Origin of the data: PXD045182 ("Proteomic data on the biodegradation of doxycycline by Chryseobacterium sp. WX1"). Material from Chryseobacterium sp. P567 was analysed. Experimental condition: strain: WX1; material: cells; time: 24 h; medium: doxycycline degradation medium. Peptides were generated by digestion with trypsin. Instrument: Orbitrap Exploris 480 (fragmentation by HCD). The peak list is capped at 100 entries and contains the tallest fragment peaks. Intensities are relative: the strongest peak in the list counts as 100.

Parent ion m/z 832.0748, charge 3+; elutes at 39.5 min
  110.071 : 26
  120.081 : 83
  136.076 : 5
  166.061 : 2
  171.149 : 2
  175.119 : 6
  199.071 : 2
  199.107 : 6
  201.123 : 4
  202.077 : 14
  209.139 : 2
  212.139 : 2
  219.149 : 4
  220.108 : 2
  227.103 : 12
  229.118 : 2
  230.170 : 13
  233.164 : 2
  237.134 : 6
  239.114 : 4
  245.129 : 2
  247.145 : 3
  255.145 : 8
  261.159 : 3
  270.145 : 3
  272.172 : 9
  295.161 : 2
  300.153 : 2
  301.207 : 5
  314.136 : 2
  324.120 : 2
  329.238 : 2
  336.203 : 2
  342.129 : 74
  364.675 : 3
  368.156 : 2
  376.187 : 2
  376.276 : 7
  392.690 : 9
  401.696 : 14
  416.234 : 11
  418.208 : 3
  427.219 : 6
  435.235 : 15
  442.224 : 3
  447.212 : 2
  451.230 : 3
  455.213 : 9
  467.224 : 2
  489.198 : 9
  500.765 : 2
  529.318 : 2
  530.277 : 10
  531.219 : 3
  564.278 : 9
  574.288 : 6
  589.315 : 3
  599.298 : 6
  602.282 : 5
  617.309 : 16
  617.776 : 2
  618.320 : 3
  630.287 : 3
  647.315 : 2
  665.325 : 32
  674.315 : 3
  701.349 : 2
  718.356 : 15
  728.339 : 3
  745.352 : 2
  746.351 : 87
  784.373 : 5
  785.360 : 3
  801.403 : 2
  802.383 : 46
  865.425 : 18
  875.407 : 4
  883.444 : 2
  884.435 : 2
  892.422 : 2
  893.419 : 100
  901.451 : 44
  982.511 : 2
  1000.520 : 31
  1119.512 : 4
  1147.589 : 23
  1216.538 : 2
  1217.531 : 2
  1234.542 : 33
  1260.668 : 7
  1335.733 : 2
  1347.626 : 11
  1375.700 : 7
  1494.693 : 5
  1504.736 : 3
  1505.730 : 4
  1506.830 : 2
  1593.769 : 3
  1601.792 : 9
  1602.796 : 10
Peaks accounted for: 175.119 y1, 272.172 y2, 435.235 y3, 564.278 y4, 665.325 y5, 802.383 y6, 401.696 y6++, 901.451 y7, 451.230 y7++, 1000.520 y8, 500.765 y8++, 1147.589 y9, 1260.668 y10, 1375.700 y11, 1504.736 y12, 1601.792 y13, 801.403 y13++, 301.207 b1, 416.234 b2, 530.277 b3, 617.309 b4, 746.351 b5, 893.419 b6, 1119.512 b8, 1234.542 b9, 1347.626 b10, 1494.693 b11, 1593.769 b12, 255.145 y2-NH3, 418.208 y3-NH3, 647.315 y5-H2O, 784.373 y6-H2O, 785.360 y6-NH3, 392.690 y6-H2O++, 883.444 y7-H2O, 442.224 y7-H2O++, 982.511 y8-H2O, 599.298 b4-H2O, 728.339 b5-H2O, 875.407 b6-H2O, 1216.538 b9-H2O, 589.315 a4, 718.356 a5, 865.425 a6, 199.107 internal PE-CO, 201.123 internal DL-CO, 209.139 internal VH-CO, 219.149 internal FV-CO, 227.103 internal PE, 229.118 internal DL, 233.164 internal LF-CO, 237.134 internal VH, 239.114 internal HT, 245.129 internal FP, 247.145 internal FV, 261.159 internal LF, 324.120 internal PED-H2O, 336.203 internal VVH, 342.129 internal PED, 368.156 internal HTE, 376.187 internal DLF, 455.213 internal PEDL, 467.224 internal VHTE, 489.198 internal FPED, 531.219 internal HTEY, 602.282 internal PEDLF, 701.349 internal PEDLFV, 110.071 immonium H, 120.081 immonium F, 136.076 immonium Y, 230.170 whole tag, 1505.730 y12 isotope, 1602.796 y13 isotope
Putative peptide: [TMT6plex]-ADNSEFPEDLFVVHTEYPR [99%]
PTMs: a TMT 6/10/11-plex tag on the N-terminus; Formula: C110[13C]4H165N26[15N]O36; Error: +0.4 ppm; Bond coverage: 18 of 18; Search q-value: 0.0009; Protein match: Uncharacterized protein (AOB46_01325, A0A0N0IXZ2); Position in protein: 9-27; Neutral mass: 2493.203 Da